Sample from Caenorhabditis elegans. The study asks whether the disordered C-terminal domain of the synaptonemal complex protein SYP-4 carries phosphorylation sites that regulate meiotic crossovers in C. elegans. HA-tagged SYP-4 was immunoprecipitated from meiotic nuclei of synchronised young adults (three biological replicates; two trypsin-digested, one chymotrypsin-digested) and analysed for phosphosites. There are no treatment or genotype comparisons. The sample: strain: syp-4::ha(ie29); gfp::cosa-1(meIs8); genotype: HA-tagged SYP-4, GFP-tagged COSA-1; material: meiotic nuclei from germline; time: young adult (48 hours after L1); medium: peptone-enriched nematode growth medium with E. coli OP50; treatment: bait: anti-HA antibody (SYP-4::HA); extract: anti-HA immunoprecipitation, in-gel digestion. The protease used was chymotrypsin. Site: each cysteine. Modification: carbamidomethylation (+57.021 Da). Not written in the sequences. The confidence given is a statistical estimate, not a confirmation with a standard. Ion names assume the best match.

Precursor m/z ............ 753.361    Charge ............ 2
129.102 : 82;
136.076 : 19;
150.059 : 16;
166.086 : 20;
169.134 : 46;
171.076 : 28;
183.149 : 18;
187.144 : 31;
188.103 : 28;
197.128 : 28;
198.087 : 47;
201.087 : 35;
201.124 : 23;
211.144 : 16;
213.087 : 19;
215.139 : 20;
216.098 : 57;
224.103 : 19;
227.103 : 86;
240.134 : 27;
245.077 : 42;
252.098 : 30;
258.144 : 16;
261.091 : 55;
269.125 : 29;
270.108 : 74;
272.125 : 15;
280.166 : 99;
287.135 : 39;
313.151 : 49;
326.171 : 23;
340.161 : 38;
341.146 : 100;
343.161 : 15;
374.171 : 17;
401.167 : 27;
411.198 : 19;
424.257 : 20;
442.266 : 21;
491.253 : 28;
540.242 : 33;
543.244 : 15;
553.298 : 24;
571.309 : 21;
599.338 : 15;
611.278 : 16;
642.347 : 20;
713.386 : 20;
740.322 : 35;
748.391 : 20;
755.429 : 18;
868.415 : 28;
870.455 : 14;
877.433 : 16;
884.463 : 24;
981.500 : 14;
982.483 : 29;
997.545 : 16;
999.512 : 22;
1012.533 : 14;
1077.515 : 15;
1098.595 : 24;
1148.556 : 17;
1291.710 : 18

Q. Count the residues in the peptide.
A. A total of 14 residues.

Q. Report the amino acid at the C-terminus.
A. It is methionine (M).

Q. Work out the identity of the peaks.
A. 150.059 y1 +M | 748.391 y6 | 877.433 y7 +E | 1077.515 y9 +EA | 1148.556 y10 +A | 216.098 b2 +QS | 287.135 b3 +A | 999.512 b10 | 261.091 y2-H2O | 198.087 b2-H2O | 269.125 b3-H2O | 270.108 b3-NH3 | 340.161 b4-H2O | 341.146 b4-NH3 | 411.198 b5-H2O | 540.242 b6-H2O | 611.278 b7-H2O | 740.322 b8-H2O | 868.415 b9-H2O | 981.500 b10-H2O | 982.483 b10-NH3 | 491.253 b10-H2O++ | 188.103 a2 | 201.087 internal AE | 240.134 internal EK-H2O | 245.077 internal DE | 258.144 internal EK | 272.125 internal AAE | 343.161 internal AAAE | 401.167 internal AEAE | 442.266 internal AEKI

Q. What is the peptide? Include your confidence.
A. QSAAAEAEKILDEM (0.99)